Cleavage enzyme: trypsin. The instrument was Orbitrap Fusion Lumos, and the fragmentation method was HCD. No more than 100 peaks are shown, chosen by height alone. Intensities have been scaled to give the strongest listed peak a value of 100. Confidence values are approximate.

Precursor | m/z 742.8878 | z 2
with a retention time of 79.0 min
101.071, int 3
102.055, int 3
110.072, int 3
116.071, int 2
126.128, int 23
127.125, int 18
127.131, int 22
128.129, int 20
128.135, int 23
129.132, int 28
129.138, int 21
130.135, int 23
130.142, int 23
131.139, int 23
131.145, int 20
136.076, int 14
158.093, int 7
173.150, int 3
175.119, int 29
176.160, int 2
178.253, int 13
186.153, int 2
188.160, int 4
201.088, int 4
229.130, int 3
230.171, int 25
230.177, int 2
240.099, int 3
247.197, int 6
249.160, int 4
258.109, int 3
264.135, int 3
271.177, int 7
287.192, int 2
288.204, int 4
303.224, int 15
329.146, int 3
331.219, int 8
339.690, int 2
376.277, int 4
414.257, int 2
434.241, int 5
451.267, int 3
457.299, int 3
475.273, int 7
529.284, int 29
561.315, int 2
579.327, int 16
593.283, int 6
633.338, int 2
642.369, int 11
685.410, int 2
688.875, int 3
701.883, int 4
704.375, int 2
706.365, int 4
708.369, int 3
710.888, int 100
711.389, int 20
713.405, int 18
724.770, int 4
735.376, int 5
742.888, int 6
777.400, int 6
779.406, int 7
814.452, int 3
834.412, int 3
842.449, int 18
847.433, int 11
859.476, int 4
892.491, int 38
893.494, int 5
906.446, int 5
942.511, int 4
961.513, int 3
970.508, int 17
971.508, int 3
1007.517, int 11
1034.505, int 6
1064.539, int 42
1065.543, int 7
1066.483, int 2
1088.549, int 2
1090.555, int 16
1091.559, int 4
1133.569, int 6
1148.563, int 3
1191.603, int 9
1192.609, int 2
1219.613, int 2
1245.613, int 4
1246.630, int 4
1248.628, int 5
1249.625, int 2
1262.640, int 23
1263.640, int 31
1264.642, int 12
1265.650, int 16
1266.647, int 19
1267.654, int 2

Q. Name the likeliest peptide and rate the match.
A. (+229.16)-TM(+15.99)DIAEQYLR
Confidence: 99%

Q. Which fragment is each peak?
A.
- 101.071: Q immonium
- 102.055: E immonium
- 126.128: reporter ion
- 127.125: reporter ion
- 127.131: reporter ion
- 128.129: reporter ion
- 128.135: reporter ion
- 129.132: reporter ion
- 129.138: reporter ion
- 130.135: reporter ion
- 130.142: reporter ion
- 131.139: reporter ion
- 131.145: reporter ion
- 136.076: Y immonium
- 158.093: y1-NH3
- 175.119: y1
- 230.171: cleaved tag
- 271.177: y2-NH3
- 288.204: y2
- 303.224: a1
- 329.146: AEQ internal
- 331.219: b1
- 414.257: b2-CH4SO
- 434.241: y3-NH3
- 451.267: y3
- 529.284: b3-CH4SO
- 561.315: y4-H2O
- 579.327: y4
- 593.283: b3
- 642.369: b4-CH4SO
- 706.365: b4
- 708.369: y5
- 710.888: p-CH4SO++
- 711.389: p-CH4SO++ isotope
- 713.405: b5-CH4SO
- 742.888: p++
- 777.400: b5
- 779.406: y6
- 842.449: b6-CH4SO
- 892.491: y7
- 893.494: y7 isotope
- 906.446: b6
- 970.508: b7-CH4SO
- 971.508: b7-CH4SO isotope
- 1007.517: y8
- 1034.505: b7
- 1090.555: y9-CH4SO
- 1091.559: y9-CH4SO isotope
- 1133.569: b8-CH4SO

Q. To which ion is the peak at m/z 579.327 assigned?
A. The signal at m/z 579.327 is annotated y4: the last 4 residues (QYLR), charge 1+.